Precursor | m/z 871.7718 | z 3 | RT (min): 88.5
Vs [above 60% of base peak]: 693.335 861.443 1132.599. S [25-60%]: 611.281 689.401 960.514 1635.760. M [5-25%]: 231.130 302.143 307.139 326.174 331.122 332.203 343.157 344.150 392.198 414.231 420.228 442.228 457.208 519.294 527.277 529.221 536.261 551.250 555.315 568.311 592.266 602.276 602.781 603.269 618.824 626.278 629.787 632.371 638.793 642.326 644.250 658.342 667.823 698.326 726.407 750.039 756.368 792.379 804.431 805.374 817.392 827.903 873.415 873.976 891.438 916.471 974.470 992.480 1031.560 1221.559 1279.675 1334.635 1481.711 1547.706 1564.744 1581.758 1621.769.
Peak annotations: 307.139: y2, 331.122: int TND, 332.203: b3-H2O, 420.228: y3, 457.208: int LPMD, 519.294: y4, 529.221: int PTTND, 602.276: b11-H2O++, 602.781: b11-NH3++, 611.281: b11++, 632.371: y5, 667.823: b12++, 689.401: y6, 693.335: b6, 804.431: y7, 861.443: y8, 873.415: b8-H2O, 891.438: b8, 960.514: y9, 974.470: b9-H2O, 992.480: b9, 1031.560: y10, 1132.599: y11, 1221.559: b11, 1279.675: y12, 1334.635: b12, 1481.711: b13, 1564.744: b14-H2O, 1635.760: b15-H2O
Rank 1: HVLPMDPTTNDLFTAVGDGIVLC[Carbamidomethyl]K
Certainty: confident, 99%
Modifications: carbamidomethylation on C23
Calculated mass: 2612.2978 Da
Mass error: -1.6 ppm
Bonds covered: 15 of 23
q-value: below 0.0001
Observed mass: 2612.294 Da

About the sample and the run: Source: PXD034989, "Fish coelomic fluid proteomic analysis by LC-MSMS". The peptides come from proteins digested with trypsin. Acquired on timsTOF Pro.